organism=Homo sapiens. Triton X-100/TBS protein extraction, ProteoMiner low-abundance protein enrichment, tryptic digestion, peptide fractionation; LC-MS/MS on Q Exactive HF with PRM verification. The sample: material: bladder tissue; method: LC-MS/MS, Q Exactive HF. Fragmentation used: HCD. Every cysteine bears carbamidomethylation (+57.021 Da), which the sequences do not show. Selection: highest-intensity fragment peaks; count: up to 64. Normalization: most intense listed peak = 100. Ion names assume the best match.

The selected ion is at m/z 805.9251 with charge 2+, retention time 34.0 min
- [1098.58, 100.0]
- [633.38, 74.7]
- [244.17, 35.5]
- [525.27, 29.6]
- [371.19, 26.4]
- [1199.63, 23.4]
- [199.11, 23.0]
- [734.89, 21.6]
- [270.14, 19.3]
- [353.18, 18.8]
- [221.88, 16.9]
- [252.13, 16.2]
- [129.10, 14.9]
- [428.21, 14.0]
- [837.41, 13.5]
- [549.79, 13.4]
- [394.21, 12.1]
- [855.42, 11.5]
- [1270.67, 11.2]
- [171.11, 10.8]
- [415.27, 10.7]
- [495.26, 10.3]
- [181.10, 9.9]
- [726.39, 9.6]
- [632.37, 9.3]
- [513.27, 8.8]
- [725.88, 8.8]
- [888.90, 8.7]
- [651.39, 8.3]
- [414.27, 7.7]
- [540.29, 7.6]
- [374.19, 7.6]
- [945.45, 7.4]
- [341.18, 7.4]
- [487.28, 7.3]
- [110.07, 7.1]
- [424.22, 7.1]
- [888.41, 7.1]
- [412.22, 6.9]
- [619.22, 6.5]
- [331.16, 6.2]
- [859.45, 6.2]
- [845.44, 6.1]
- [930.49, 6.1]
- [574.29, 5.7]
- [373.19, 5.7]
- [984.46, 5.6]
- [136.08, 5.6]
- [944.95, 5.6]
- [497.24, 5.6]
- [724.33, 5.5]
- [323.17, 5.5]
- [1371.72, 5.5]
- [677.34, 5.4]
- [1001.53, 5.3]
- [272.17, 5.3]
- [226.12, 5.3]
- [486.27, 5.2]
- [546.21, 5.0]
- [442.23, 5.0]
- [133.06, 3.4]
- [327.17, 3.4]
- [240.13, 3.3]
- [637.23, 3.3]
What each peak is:
| m/z | ion |
|---|---|
| 244.17 | y2 |
| 859.45 | y8 |
| 930.49 | y9 |
| 1001.53 | y10 |
| 1098.58 | y11 |
| 549.79 | y11(2+) |
| 1199.63 | y12 |
| 1270.67 | y13 |
| 1371.72 | y14 |
| 734.89 | y15(2+) |
| 240.13 | b3 |
| 341.18 | b4 |
| 412.22 | b5 |
| 513.27 | b6 |
| 129.10 | y1-H2O |
| 725.88 | y15-H2O(2+) |
| 323.17 | b4-H2O |
| 394.21 | b5-H2O |
| 495.26 | b6-H2O |
| 252.13 | APT-H2O internal |
| 270.14 | APT internal |
| 371.19 | PTAT internal |
| 497.24 | PAAQE internal |
| 726.39 | y15-H2O(2+) isotope |
Possible sequences:
  AAPTATPAAQESGTIPK (secure)
Modified residues: none; Elemental formula: C69H115N19O25; Mass error: +2.8 ppm; Matched intensity: 48%; Backbone bonds with an ion: 9 of 16; Protein match: Alkyldihydroxyacetonephosphate synthase, peroxisomal (AGPS, O00116); Location: 69-85; Protein's organism: Homo sapiens; Measured neutral mass: 1609.836 Da